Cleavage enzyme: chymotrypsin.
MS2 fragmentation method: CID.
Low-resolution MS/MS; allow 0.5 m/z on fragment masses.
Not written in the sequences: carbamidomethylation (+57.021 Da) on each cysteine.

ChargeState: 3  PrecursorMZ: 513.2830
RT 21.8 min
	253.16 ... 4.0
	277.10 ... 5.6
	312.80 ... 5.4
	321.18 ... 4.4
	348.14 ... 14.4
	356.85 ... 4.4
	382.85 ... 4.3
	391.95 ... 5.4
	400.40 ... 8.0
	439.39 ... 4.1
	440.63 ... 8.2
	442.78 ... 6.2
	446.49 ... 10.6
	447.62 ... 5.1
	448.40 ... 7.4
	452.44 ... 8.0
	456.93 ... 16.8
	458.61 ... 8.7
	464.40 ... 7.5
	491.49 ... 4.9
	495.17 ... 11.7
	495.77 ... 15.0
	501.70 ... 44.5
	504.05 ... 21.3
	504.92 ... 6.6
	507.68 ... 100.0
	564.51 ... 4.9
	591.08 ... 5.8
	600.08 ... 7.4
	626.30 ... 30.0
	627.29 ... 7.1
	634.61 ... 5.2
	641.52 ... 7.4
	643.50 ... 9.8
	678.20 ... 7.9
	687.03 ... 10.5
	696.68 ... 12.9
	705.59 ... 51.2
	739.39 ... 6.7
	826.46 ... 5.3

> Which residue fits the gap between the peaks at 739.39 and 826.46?
The interval measures 87.07 and matches serine (S), residue mass 87.03.

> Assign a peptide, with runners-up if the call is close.
  KQRVEASISKASSF, near certain, 99%

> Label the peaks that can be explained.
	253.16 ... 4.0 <y2>
	277.10 ... 5.6 <?>
	312.80 ... 5.4 <?>
	321.18 ... 4.4 <?>
	348.14 ... 14.4 <?>
	356.85 ... 4.4 <b6 2+>
	382.85 ... 4.3 <?>
	391.95 ... 5.4 <?>
	400.40 ... 8.0 <?>
	439.39 ... 4.1 <?>
	440.63 ... 8.2 <?>
	442.78 ... 6.2 <?>
	446.49 ... 10.6 <?>
	447.62 ... 5.1 <?>
	448.40 ... 7.4 <?>
	452.44 ... 8.0 <?>
	456.93 ... 16.8 <b8 2+>
	458.61 ... 8.7 <b13 3+>
	464.40 ... 7.5 <?>
	491.49 ... 4.9 <?>
	495.17 ... 11.7 <b4-NH3>
	495.77 ... 15.0 <?>
	501.70 ... 44.5 <?>
	504.05 ... 21.3 <?>
	504.92 ... 6.6 <?>
	507.68 ... 100.0 <precursor-H2O 3+>
	564.51 ... 4.9 <b10 2+>
	591.08 ... 5.8 <?>
	600.08 ... 7.4 <b11 2+>
	626.30 ... 30.0 <y6>
	627.29 ... 7.1 <y6 iso1>
	634.61 ... 5.2 <?>
	641.52 ... 7.4 <?>
	643.50 ... 9.8 <b12 2+>
	678.20 ... 7.9 <?>
	687.03 ... 10.5 <b13 2+>
	696.68 ... 12.9 <?>
	705.59 ... 51.2 <y13 2+>
	739.39 ... 6.7 <y7>
	826.46 ... 5.3 <y8>

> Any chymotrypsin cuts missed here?
No.

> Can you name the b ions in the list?
b6, b8, b10, b11, b12 and b13.

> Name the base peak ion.
m/z 507.68 is due to precursor-H2O 3+, that is, the whole peptide after loss of water.